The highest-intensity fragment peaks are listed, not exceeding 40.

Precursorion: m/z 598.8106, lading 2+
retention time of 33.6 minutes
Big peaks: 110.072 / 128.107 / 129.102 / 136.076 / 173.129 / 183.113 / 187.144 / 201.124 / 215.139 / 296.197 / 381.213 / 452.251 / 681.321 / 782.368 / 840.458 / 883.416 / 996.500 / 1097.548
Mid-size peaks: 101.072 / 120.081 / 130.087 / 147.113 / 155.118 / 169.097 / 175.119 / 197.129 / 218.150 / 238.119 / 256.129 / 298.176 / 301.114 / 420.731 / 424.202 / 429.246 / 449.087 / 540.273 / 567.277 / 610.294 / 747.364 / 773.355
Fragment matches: y8 = 883.416 | y9 = 996.500 | a2 = 173.129 | y7 = 782.368 | int TL-CO = 187.144 | b2 = 201.124 | Y immonium = 136.076 | b2-H2O = 183.113 | y3 = 381.213 | y1-H2O = 129.102 | b3-H2O = 296.197 | y6 = 681.321 | int TL = 215.139 | y4 = 452.251 | y10 = 1097.548 | y1 = 147.113 | y2 = 218.150 | y5 = 567.277 | y1-NH3 = 130.087 | y10-H2O^2 = 540.273 | int TL-H2O = 197.129 | int NDA = 301.114
Match: VTLTTNDAYAK (near certain, 99%)
Calculated mass: 1195.6085 Da; Error: -1.5 ppm; Bonds covered: 10 of 10; Protein match: Glycogenin-1 (GYG1, P46976); Organism: Homo sapiens; Precursor neutral mass: 1195.607 Da; Order not fixed by the main ion series: none

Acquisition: The sample was obtained from Homo sapiens. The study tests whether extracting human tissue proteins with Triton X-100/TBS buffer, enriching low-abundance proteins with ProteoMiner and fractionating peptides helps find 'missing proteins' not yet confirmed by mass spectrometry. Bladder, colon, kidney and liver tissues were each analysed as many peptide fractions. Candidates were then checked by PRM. Recorded for this sample: material: kidney tissue; method: LC-MS/MS, Q Exactive HF. Fragmentation technique: HCD.